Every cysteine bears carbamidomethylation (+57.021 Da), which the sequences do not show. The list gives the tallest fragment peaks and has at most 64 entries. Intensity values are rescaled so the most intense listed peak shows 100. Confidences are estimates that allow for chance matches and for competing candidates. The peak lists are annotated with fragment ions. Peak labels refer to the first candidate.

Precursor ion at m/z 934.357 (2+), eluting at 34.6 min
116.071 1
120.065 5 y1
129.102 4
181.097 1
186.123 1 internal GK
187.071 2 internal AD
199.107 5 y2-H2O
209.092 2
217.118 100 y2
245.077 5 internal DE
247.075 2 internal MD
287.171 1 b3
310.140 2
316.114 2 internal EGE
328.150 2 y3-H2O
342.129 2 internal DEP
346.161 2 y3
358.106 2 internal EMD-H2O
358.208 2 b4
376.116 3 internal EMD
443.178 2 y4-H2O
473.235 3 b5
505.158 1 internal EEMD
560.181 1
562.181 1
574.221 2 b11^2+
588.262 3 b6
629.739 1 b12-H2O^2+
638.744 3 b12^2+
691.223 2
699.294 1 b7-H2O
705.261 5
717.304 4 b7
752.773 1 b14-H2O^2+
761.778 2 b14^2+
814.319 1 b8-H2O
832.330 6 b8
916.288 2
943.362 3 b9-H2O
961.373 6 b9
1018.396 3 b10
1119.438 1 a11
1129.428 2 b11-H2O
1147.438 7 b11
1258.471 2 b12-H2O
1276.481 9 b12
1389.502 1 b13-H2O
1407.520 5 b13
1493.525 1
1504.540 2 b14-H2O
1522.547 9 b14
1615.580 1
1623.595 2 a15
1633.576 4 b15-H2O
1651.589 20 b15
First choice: TGKADDEDEGEEMDEPT [0.99]
Bonds covered: 14 of 16 | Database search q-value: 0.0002 | Observed mass: 1866.699 Da

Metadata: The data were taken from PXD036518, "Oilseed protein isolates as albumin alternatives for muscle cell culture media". Sample conditions: organism: Brassica napus; material: rapeseed protein isolate; extract: alkaline extraction, acid precipitation, soluble at pH 7.2, ultrafiltration 3 kDa. The digestion used trypsin. The peptide ions were fragmented by HCD; the mass spectrometer was Orbitrap Exploris 480.